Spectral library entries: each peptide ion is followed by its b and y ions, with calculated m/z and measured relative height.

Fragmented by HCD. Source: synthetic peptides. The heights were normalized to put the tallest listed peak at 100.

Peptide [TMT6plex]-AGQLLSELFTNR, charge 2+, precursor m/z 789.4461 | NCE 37
175.12 89 y1+
289.16 17 y2+
301.21 74 b1+
358.23 37 b2+
390.21 19 y3+
486.29 100 b3+
537.28 19 y4+
599.37 88 b4+
650.36 59 y5+
712.46 62 b5+
779.40 10 y6+
799.49 29 b6+
866.44 34 y7+
928.53 81 b7+
979.52 30 y8+
1041.61 41 b8+
1092.60 21 y9+
1188.68 15 b9+
1220.66 7 y10+
1277.68 33 y11+
1289.73 4 b10+
1403.77 17 b11+

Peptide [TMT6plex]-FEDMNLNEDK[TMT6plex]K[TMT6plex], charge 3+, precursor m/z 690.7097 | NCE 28
367.27 100 y2++
376.28 11 y1+
377.24 10 b1+
424.78 15 y3++
489.31 6 y4++
506.28 10 b2+
546.33 8 y5++
602.87 8 y6++
621.31 34 b3+
659.89 6 y7++
725.41 39 y8++
733.53 5 y2+
752.35 5 b4+
782.92 8 y9++
847.45 8 y10++
847.93 9 b10++
866.39 5 b5+
977.60 1 y4+
979.48 3 b6+
1091.65 2 y5+
1222.56 1 b8+
1337.59 7 b9+

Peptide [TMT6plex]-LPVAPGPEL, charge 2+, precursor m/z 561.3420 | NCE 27
343.25 10 b1+
358.20 15 y3+
415.22 4 y4+
512.27 68 y5+
539.38 10 b3+
583.31 4 y6+
610.41 100 b4+
764.49 13 b6+
990.58 2 b8+

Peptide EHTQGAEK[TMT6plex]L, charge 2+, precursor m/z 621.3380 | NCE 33
267.11 100 b2+
368.16 23 b3+
489.36 22 y2+
556.82 19 y8++
618.40 35 y3+
689.44 21 y4+
746.46 75 y5+
874.52 46 y6+
975.57 63 y7+

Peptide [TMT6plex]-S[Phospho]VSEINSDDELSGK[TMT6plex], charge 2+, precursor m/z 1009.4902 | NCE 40
376.28 100 y1+
397.17 25 b1+
433.30 52 y2+
520.33 54 y3+
633.41 29 y4+
712.31 7 b4+
762.46 30 y5+
877.48 27 y6+
992.51 8 y7+
1079.54 17 y8+
1193.58 10 y9+
1306.67 6 y10+

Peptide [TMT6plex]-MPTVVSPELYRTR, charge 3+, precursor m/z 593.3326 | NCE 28
175.12 19 y1+
354.71 29 y5++
361.21 50 b1+
467.76 40 y7++
511.27 20 y8++
559.31 15 b3+
560.81 14 y9++
595.33 10 y4+
658.38 52 b4+
709.39 100 y12++
751.92 7 b11++
757.45 29 b5+
802.44 8 b12++
844.48 23 b6+
934.51 13 y7+
1021.54 6 y8+